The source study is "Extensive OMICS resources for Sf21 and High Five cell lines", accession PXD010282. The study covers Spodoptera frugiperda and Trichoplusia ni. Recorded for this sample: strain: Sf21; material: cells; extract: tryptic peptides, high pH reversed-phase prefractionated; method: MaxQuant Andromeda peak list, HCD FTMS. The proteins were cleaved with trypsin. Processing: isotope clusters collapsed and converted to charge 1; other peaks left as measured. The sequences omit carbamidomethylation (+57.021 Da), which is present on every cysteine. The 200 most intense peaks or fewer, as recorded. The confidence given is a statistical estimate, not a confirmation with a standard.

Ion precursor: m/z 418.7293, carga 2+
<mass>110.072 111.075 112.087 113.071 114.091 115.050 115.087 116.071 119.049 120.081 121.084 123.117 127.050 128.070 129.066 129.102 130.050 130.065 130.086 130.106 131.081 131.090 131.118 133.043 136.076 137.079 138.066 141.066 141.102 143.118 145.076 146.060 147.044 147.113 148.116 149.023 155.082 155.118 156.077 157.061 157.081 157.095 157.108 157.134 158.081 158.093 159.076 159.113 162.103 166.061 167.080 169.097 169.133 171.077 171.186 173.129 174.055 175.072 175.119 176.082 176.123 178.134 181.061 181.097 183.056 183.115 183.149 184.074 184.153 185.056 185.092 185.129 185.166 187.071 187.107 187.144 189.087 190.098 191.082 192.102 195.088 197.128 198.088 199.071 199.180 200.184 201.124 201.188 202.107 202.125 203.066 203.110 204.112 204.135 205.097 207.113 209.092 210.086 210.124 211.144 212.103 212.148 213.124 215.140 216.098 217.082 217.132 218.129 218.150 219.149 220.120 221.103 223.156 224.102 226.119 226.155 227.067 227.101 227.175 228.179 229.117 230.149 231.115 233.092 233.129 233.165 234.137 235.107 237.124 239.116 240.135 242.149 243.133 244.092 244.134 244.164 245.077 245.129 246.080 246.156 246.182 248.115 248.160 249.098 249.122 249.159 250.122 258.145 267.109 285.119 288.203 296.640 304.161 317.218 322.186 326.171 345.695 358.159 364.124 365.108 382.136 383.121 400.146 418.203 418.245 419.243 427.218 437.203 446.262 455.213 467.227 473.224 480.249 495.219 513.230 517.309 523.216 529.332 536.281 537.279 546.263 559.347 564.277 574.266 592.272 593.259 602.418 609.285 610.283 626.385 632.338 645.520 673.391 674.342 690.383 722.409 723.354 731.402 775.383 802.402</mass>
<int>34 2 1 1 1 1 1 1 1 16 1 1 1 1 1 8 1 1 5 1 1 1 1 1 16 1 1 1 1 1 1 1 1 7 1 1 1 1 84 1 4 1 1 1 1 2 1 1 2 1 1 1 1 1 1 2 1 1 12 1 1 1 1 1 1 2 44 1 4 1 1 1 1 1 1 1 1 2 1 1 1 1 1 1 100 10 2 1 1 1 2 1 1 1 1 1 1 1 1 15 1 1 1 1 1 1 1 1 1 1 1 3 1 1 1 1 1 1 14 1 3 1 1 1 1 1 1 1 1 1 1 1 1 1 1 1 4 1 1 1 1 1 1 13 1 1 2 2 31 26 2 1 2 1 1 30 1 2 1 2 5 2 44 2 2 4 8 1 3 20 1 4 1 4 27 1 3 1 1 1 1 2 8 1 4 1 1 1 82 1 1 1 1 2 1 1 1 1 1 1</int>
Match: IIPIDEH
Confidence in the match: good
Other possibilities: LLPIDEH, speculative
Molecular formula: C38H61N9O12
Monoisotopic mass: 835.4440 Da
Precursor error: +0.1 ppm
Backbone bonds with an ion: 5 of 6
Neutral mass: 835.444 Da
Residues the ladder does not order: none
Peak labels for the first candidate: {"199.180": "a2", "156.077": "y1", "610.283": "y5", "183.149": "IP-CO internal", "400.146": "y3", "110.072": "immonium H", "267.109": "y2-H2O", "326.171": "PID internal", "513.230": "y4", "285.119": "y2", "455.213": "PIDE internal", "211.144": "IP internal", "227.175": "b2", "200.184": "a2 13C", "382.136": "y3-H2O", "245.077": "DE internal", "592.272": "y5-H2O", "184.153": "IP-CO internal 13C", "157.081": "y1 13C", "495.219": "y4-H2O", "229.117": "ID internal", "201.124": "ID-CO internal", "358.159": "IDE internal", "111.075": "immonium H 13C", "212.148": "IP internal 13C", "296.640": "y5-H2O++", "217.082": "DE-CO internal", "228.179": "b2 13C", "138.066": "y1-H2O", "246.080": "DE internal 13C", "201.188": "a2 13C2", "202.125": "ID-CO internal 13C", "248.115": "y4-H2O++", "227.067": "DE-H2O internal"}